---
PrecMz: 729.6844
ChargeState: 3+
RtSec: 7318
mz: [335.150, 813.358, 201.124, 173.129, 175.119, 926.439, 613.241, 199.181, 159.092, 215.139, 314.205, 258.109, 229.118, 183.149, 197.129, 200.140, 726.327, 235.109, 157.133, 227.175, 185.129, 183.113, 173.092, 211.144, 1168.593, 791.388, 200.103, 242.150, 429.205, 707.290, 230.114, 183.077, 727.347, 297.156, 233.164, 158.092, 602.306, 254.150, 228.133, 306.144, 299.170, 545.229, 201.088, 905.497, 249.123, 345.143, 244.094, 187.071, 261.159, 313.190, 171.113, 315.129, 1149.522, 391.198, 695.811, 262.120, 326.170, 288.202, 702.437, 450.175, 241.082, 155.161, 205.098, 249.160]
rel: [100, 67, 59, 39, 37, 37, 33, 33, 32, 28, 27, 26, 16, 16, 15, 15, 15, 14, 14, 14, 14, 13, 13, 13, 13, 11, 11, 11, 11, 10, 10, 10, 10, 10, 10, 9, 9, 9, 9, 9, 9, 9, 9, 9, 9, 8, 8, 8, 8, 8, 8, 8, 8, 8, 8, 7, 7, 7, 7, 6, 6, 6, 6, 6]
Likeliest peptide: AQDSAAYAIQELLSIYDC(cam)R
Match confidence: 99%
Modifications: carbamidomethylation on C18
Monoisotopic mass: 2186.0314 Da
Matched intensity: 38%
Cleavages seen: 10 of 18
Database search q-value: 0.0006
Protein match: Serine/threonine-protein kinase ATR (ATR, Q13535)
Residues: 1413-1431
Neutral mass: 2186.031 Da
Stretches of unproven order: A1-Q2, S4-Y7, A8-L12
Peak assignments:
158.092,y1-NH3
175.119,y1
183.077,b2-NH3
200.103,b2
230.114,int(SAA)
306.144,int(AAY)
314.205,int(LLS)
315.129,b3
335.150,y2
345.143,int(DSAA)
450.175,y3
613.241,y4
707.290,b7
726.327,y5
813.358,y6
926.439,y7

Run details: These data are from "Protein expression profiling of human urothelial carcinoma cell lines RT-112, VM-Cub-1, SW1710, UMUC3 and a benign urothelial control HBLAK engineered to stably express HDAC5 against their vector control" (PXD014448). The sample is from Homo sapiens. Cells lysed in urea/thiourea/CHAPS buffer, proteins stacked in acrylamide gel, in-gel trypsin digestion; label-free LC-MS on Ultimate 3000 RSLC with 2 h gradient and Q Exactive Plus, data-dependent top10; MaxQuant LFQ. The sample was digested using trypsin. The fragmentation method was HCD.